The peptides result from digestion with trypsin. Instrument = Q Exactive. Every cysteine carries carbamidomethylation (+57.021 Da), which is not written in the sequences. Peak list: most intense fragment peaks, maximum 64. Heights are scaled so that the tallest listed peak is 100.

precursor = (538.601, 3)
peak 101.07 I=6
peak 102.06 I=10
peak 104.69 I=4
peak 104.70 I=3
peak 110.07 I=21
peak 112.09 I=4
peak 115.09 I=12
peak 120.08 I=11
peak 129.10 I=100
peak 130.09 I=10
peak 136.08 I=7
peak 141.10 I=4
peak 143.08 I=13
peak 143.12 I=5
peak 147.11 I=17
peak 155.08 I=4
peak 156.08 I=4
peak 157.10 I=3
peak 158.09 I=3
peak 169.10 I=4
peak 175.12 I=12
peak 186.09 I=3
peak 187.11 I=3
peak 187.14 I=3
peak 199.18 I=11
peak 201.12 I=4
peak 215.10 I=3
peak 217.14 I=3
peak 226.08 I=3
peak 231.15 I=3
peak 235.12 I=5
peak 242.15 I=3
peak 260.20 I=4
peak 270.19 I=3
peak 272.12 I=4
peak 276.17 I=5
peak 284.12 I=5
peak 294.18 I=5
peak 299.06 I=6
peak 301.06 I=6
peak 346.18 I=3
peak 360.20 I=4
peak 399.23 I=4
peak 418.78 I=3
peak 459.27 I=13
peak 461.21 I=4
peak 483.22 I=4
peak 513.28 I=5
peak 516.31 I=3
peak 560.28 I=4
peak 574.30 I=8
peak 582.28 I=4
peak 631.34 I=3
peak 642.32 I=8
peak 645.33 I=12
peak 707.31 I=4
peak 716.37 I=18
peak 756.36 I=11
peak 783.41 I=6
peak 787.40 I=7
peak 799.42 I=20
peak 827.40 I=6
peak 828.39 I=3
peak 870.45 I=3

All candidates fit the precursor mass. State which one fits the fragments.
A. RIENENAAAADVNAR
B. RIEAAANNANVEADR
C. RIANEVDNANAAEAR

Pick A, RIENENAAAADVNAR.

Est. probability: 90%
Labelled peaks: 716.37 y7; 459.27 y4; 645.33 y6; 175.12 y1; 756.36 b6; 102.06 immonium E; 574.30 y5; 642.32 b5; 787.40 y8; 827.40 b7; 513.28 b4; 360.20 y3; 399.23 b3; 112.09 immonium R-NH3; 158.09 y1-NH3; 270.19 b2